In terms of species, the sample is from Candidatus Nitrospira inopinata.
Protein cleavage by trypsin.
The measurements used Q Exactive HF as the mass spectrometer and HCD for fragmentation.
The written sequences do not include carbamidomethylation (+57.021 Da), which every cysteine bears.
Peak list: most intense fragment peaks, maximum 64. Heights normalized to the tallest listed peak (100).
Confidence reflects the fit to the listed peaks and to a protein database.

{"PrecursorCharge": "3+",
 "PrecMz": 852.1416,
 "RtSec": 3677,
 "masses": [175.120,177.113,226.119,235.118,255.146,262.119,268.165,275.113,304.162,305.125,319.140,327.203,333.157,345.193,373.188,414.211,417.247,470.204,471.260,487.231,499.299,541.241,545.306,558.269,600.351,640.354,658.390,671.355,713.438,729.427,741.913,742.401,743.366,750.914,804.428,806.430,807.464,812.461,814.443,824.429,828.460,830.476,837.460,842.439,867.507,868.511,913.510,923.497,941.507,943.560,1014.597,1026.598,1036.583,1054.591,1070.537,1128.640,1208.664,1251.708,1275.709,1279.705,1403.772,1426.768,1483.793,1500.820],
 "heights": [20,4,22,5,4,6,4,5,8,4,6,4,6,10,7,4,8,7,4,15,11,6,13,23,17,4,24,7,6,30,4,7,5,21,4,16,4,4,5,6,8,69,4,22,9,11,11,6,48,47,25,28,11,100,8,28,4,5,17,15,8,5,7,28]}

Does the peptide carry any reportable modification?
No.

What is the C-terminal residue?
Arginine, i.e. R.

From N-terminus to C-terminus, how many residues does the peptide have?
24 residues.

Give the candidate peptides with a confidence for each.
EAIDRGTVVLPGAFNALTALQIER [high, 99%]

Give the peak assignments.
1054.591 -> b10, 830.476 -> y7, 941.507 -> b9, 943.560 -> y8, 729.427 -> y6, 1128.640 -> y10, 1500.820 -> y14, 1026.598 -> a10, 1014.597 -> y9, 658.390 -> y5, 558.269 -> int(PGAFNA), 226.119 -> int(PGA), 842.439 -> b8, 750.914 -> y14^2+, 175.120 -> y1, 1275.709 -> y11, 806.430 -> b16^2+, 487.231 -> int(PGAFN), 1279.705 -> b13, 545.306 -> y4, 913.510 -> a9, 1036.583 -> b10-H2O, 417.247 -> y3, 1403.772 -> y13, 304.162 -> y2, 1483.793 -> y14-NH3, 373.188 -> int(PGAF), 742.401 -> y14-NH3^2+, 333.157 -> int(AFN), 923.497 -> b9-H2O, 824.429 -> b8-H2O, 262.119 -> int(FN), 1251.708 -> a13, 1426.768 -> b14, 814.443 -> a8, 743.366 -> b7, 812.461 -> y7-H2O, 471.260 -> b9^2+, 1208.664 -> b12, 807.464 -> y15^2+, 268.165 -> int(LPG), 640.354 -> b13^2+, 741.913 -> y14-H2O^2+